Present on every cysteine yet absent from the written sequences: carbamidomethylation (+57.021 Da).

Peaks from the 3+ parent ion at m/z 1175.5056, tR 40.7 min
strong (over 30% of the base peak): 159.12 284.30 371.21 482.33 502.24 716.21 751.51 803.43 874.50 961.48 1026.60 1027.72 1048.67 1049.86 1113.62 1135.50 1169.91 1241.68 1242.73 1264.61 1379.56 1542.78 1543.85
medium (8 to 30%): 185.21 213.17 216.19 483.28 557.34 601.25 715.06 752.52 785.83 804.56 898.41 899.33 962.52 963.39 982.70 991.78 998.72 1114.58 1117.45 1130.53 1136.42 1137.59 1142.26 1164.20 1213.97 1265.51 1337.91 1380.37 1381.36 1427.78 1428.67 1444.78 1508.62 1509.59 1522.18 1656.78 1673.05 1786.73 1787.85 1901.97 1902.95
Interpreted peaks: 284.30 -> y2, 371.21 -> y3, 502.24 -> y4, 601.25 -> y5, 716.21 -> y6, 803.43 -> y7, 874.50 -> y8, 961.48 -> y9, 1135.50 -> y11, 1264.61 -> y12, 1379.56 -> y13, 1508.62 -> y14, 991.78 -> y18++, 1444.78 -> y25++, 213.17 -> b2, 482.33 -> b4, 751.51 -> b7, 898.41 -> b8, 1026.60 -> b9, 1113.62 -> b10, 557.34 -> b10++, 1241.68 -> b11, 1427.78 -> b12, 1542.78 -> b13, 1786.73 -> b15, 1901.97 -> b16, 1130.53 -> b19++, 1117.45 -> y11-H2O, 185.21 -> a2, 982.70 -> y26+++ or y18-H2O++, 1048.67 -> y10 or y19++, 1142.26 -> y20++ or y30+++, 159.12 -> W immonium, 483.28 -> b4 isotope, 752.52 -> b7 isotope, 804.56 -> y7 isotope, 962.52 -> y9 isotope, 1027.72 -> b9 isotope, 1114.58 -> b10 isotope, 1136.42 -> y11 isotope, 1265.51 -> y12 isotope, 1380.37 -> y13 isotope, 1509.59 -> y14 isotope, 1543.85 -> b13 isotope, 1787.85 -> b15 isotope, 1902.95 -> b16 isotope
Candidate: VLLRPGDFQSQWDEDDNEDESSSASDVMSHK selected as M+1, 40%; or VLLRPGDFQSQWDEDDN(deam)EDESSSASDVMSHK, 20%; or VLLRPGDFQSQ(deam)WDEDDNEDESSSASDVMSHK, 20%
Precursor neutral mass: 3523.495 Da (M+1 peak)

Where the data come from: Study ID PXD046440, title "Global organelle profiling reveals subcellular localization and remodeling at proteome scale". Species in the dataset: Homo sapiens and Human coronavirus OC43. Native immunoprecipitation of endogenously tagged proteins from HEK293 cells, on-bead tryptic digestion; reverse-phase nanoLC (EasyNano 1200) coupled to Orbitrap Fusion Lumos. Sample conditions: strain: HEK293; material: cells. Digestion enzyme: trypsin. The mass spectrometer used was Orbitrap Fusion Lumos, with HCD as the fragmentation method. Fragments were measured at unit resolution, so match them within 0.5 m/z.